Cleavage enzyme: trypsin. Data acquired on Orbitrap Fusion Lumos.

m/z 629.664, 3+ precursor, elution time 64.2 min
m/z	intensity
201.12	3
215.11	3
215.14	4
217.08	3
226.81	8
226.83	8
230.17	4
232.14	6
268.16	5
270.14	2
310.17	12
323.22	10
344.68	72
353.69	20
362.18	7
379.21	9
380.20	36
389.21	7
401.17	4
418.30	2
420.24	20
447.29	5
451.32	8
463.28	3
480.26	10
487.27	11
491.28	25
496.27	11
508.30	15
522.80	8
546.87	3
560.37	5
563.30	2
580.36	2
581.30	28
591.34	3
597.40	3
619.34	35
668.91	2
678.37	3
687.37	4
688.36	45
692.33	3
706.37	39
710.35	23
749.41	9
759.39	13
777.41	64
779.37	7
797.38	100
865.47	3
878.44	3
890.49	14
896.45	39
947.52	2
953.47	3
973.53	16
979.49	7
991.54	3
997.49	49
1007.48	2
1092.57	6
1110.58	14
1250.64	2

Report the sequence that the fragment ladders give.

The precursor has m/z 629.664 and charge 3+, which gives a neutral mass of 1885.970 Da.

y ions in order from the C-terminus, measured from water plus a proton (19.018):
y2 232.14: +213.12 = possibly G + R, or N + V
y3 379.21: +147.07 = F
y4 480.26: +101.05 = T
y5 581.30: +101.04 = T
y6 710.35: +129.05 = E
y7 797.38: +87.03 = S
y8 896.45: +99.07 = V
y9 997.49: +101.04 = T
y10 1110.58: +113.09 = L/I
How far from the last y ion to MH+? 776.40 = a gap that this step does not resolve

b ions in order from the N-terminus, measured from a proton (1.007):
b1 420.24: +419.23 = D with the terminal +304.21
b2 491.28: +71.04 = A
b3 619.34: +128.06 = Q
b4 706.37: +87.03 = S
b5 777.41: +71.04 = A
b6 890.49: +113.08 = L/I
b7 991.54: +101.05 = T

So far the sequence reads [TMTpro]-DAQSALTVSETTF[213.12], with masses in place of the unread parts. I and L are not distinguished.

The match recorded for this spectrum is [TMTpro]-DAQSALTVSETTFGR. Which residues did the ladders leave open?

- GR: calculated 213.123, observed 213.12
The whole peptide comes to 1885.971 Da, against 1885.970 measured.

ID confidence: confident
Peak identities:
ion	m/z
y_2	232.14
y_3	379.21
y_4	480.26
y_5	581.30
y_6	710.35
y_7	797.38
y_8	896.45
y_9	997.49
y_10	1110.58
b_1	420.24
b_2	491.28
b_3	619.34
b_4	706.37
b_5	777.41
b_6	890.49
b_7	991.54
y_2-NH3	215.11
y_3-NH3	362.18
y_5-H2O	563.30
y_6-H2O	692.33
y_7-H2O	779.37
y_8-H2O	878.44
y_9-H2O	979.49
y_10-H2O	1092.57
y_12-H2O	1250.64
b_4-H2O	688.36
b_5-H2O	759.39
b_7-H2O	973.53
a_2	463.28
a_3	591.34
a_4	678.37
a_5	749.41
internal TV	201.12
internal LT	215.14
internal SE	217.08